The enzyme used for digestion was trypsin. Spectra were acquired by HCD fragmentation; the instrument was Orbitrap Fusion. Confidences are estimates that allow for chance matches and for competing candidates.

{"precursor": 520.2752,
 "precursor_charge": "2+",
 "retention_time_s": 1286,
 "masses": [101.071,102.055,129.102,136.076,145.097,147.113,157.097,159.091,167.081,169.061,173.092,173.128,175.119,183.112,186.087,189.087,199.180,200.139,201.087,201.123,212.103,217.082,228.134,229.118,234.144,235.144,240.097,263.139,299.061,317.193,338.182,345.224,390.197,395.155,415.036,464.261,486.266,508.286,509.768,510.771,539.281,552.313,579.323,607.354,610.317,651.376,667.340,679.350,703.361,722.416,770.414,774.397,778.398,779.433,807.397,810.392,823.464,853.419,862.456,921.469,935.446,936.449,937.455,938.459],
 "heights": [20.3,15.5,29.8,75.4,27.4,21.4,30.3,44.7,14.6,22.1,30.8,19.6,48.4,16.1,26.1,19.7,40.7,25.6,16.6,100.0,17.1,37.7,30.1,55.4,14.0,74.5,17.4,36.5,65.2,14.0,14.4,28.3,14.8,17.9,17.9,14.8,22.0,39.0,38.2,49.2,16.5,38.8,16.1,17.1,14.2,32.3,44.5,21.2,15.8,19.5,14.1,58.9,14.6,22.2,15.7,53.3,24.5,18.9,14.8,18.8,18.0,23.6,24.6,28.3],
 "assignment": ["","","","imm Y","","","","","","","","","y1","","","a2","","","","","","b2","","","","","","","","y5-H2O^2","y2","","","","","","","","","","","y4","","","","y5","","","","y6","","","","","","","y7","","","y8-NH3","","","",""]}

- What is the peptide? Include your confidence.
  TDTAVTIYR (99%)

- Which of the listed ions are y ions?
  y1, y2, y4, y5, y6 and y7.

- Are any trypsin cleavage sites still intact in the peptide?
  No missed cleavages.

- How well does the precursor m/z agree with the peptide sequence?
  The expected m/z is 520.2746, making the error +1.2 ppm.

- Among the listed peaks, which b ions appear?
  b2.